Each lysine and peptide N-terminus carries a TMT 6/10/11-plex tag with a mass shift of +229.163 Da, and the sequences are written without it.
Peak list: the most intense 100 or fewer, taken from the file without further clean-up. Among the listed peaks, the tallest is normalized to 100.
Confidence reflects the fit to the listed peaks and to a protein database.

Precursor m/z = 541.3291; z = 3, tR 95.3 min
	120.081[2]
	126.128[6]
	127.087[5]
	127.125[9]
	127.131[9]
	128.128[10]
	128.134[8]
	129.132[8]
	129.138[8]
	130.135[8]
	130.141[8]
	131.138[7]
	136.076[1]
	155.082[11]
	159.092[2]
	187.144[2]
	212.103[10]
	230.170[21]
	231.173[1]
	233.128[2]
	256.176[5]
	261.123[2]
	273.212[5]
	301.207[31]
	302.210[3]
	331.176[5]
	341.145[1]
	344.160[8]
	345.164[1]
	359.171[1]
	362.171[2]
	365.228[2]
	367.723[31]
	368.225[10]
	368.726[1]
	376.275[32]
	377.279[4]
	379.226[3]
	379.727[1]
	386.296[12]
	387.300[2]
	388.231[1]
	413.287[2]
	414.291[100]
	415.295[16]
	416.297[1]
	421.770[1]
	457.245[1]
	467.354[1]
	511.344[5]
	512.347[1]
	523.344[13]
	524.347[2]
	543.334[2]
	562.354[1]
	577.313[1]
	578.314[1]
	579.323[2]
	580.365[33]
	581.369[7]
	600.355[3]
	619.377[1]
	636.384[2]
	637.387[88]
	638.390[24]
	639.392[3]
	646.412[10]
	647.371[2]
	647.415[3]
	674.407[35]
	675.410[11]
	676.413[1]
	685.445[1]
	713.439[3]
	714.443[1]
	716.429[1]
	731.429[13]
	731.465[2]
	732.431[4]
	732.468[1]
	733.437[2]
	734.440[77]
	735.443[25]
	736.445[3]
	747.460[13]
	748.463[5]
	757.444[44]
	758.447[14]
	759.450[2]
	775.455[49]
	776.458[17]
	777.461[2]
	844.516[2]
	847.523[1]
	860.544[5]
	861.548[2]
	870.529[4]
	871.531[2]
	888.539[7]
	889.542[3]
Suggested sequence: ALPYTLPGGFK
Probability correct: 99%
Mods: only the fixed ones; Calculated mass: 1620.9645 Da; Bonds covered: 10 of 10; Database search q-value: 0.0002; Taxon: Drosophila melanogaster; Measured neutral mass: 1620.965 Da
Matched peaks: 120.081 = imm F | 126.128 = reporter | 127.087 = int PG-28 | 127.125 = reporter | 127.131 = reporter | 128.128 = reporter | 128.134 = reporter | 129.132 = reporter | 129.138 = reporter | 130.135 = reporter | 130.141 = reporter | 131.138 = reporter | 136.076 = imm Y | 155.082 = int PG | 212.103 = int PGG | 230.170 = tag ion | 231.173 = tag ion isotope | 233.128 = int PY-28 | 261.123 = int PY | 273.212 = a1 | 301.207 = b1 | 302.210 = b1 isotope | 344.160 = int PYT-18 | 345.164 = int PYT-18 isotope | 359.171 = int PGGF | 362.171 = int PYT | 367.723 = y5(2+) | 368.225 = y5(2+) isotope | 368.726 = y5(2+) 2nd isotope | 376.275 = y1 | 377.279 = y1 isotope | 386.296 = a2 | 387.300 = a2 isotope | 414.291 = b2 | 415.295 = b2 isotope | 416.297 = b2 2nd isotope | 511.344 = b3 | 512.347 = b3 isotope | 523.344 = y2 | 524.347 = y2 isotope | 562.354 = y3-18 | 580.365 = y3 | 581.369 = y3 isotope | 619.377 = y4-18 | 637.387 = y4 | 638.390 = y4 isotope | 639.392 = y4 2nd isotope | 646.412 = a4 | 647.415 = a4 isotope | 674.407 = b4 | 675.410 = b4 isotope | 676.413 = b4 2nd isotope | 734.440 = y5 | 735.443 = y5 isotope | 736.445 = y5 2nd isotope | 747.460 = a5 | 748.463 = a5 isotope | 757.444 = b5-18 | 758.447 = b5-18 isotope | 759.450 = b5-18 2nd isotope | 775.455 = b5 | 776.458 = b5 isotope | 777.461 = b5 2nd isotope | 847.523 = y6 | 860.544 = a6 | 861.548 = a6 isotope | 870.529 = b6-18 | 871.531 = b6-18 isotope | 888.539 = b6 | 889.542 = b6 isotope

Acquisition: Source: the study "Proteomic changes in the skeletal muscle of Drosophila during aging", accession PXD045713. The sample was sourced from Drosophila melanogaster. Experimental condition: run type: fraction series; strain: w1118; material: thorax (skeletal muscle), male; mixed conditions: age 1 week and 8 weeks; fraction: 14. For digestion, trypsin was used. Peptides were fragmented with HCD and the spectra were recorded on Orbitrap Fusion.